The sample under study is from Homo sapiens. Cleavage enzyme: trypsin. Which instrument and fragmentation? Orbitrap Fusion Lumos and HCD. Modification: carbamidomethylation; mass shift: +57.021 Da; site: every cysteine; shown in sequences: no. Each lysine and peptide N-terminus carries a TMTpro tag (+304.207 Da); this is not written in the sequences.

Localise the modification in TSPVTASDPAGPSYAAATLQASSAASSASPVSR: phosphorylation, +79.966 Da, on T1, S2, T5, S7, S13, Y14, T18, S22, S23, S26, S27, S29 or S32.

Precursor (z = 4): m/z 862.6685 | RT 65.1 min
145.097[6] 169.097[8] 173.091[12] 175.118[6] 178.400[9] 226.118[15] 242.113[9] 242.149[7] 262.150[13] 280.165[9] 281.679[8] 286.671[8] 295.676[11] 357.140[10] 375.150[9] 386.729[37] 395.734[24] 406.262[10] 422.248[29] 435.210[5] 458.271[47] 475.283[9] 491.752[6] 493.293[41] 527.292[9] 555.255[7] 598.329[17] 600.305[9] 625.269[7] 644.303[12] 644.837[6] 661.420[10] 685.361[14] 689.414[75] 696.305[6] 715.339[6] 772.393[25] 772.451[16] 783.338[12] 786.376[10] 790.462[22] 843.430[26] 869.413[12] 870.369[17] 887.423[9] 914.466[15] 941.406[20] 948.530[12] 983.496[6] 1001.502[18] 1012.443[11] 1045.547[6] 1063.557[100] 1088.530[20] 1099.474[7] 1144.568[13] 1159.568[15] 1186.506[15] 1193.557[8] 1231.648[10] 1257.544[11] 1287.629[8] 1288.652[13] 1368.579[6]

It is S29, and not S27, that fits y5 at 625.269 and y6 at 696.305. Evidence: y5 at 625.269, y6 at 696.305 and y7 at 783.338. Fits S29. Does not fit S26. S29, not S32, is consistent with y2 at 262.150 and y4 at 458.271. S29 bears the modification, and the peptide is TSPVTASDPAGPSYAAATLQASSAASSAS[+79.9663]PVSR.

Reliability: confident
Peak labels:
* 175.118 = y1 +R
* 262.150 = y2 +S
* 458.271 = y4 +PV
* 625.269 = y5 +S[+79.9663]
* 696.305 = y6 +A
* 783.338 = y7 +S
* 870.369 = y8 +S
* 941.406 = y9 +A
* 1012.443 = y10 +A
* 1099.474 = y11 +S
* 1186.506 = y12 +S
* 1257.544 = y13 +A
* 715.339 = y30++++
* 406.262 = b1 +T
* 493.293 = b2 +S
* 689.414 = b4 +PV
* 790.462 = b5 +T
* 948.530 = b7 +AS
* 1063.557 = b8 +D
* 1231.648 = b10 +PA
* 527.292 = y5-H3PO4
* 598.329 = y6-H3PO4
* 685.361 = y7-H3PO4
* 772.393 = y8-H3PO4
* 843.430 = y9-H3PO4
* 914.466 = y10-H3PO4
* 1001.502 = y11-H3PO4
* 1088.530 = y12-H3PO4
* 1159.568 = y13-H3PO4
* 1287.629 = y14-H3PO4
* 1368.579 = y14-NH3
* 475.283 = b2-H2O
* 772.451 = b5-H2O
* 1045.547 = b8-H2O
* 661.420 = a4
* 145.097 = TA-CO internal
* 169.097 = PA internal
* 173.091 = TA internal
* 226.118 = PAG internal
* 242.113 = GPS internal
* 242.149 = LQ internal
* 375.150 = TASD internal